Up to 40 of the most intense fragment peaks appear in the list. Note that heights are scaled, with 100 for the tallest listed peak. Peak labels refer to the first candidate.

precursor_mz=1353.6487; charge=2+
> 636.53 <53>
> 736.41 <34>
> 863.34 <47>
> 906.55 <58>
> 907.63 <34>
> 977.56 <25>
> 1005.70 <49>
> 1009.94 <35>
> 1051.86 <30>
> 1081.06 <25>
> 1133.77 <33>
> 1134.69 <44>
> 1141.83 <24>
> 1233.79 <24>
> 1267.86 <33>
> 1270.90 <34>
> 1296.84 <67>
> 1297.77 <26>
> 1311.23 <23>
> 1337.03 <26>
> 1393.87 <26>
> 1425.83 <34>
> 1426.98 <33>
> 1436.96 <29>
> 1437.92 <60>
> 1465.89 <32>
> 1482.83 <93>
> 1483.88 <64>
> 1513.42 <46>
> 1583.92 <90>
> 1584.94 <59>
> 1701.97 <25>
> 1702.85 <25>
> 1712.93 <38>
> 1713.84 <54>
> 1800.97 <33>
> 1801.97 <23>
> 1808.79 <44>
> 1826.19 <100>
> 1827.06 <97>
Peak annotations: 636.53 (y5) | 906.55 (y8) | 907.63 (y8 M+1) | 977.56 (b9-NH3) | 1005.70 (y9) | 1133.77 (y10) | 1267.86 (y22++) | 1296.84 (y11) | 1297.77 (y11 M+1) | 1425.83 (y12) | 1426.98 (y12 M+1) | 1482.83 (y13) | 1483.88 (y13 M+1) | 1583.92 (y14) | 1584.94 (y14 M+1) | 1701.97 (b15) | 1702.85 (b15 M+1) | 1712.93 (y15) | 1800.97 (b16) | 1801.97 (b16 M+1) | 1826.19 (y16) | 1827.06 (y16 M+1)
Hits:
* ATSEYETVLETGEYQVNGVNLFSR - 90%
Error: +0.3 ppm | Matched intensity: 63% | Protein's organism: Staphylococcus aureus | Order not shown by the fragments: A1-T2, S3-V8, N17-V19, N20-R24

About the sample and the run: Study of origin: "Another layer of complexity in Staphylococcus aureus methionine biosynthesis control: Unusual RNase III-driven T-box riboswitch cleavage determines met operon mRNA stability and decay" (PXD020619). Sampled organism(s): Staphylococcus aureus subsp. aureus str. Newman. Conditions of this sample: strain: Newman; material: cells; medium: chemically defined medium without methionine; treatment: methionine addition after methionine deprivation; dose: 10 mM methionine. Proteins were proteolysed with trypsin. Low-resolution MS/MS; allow 0.5 m/z on fragment masses.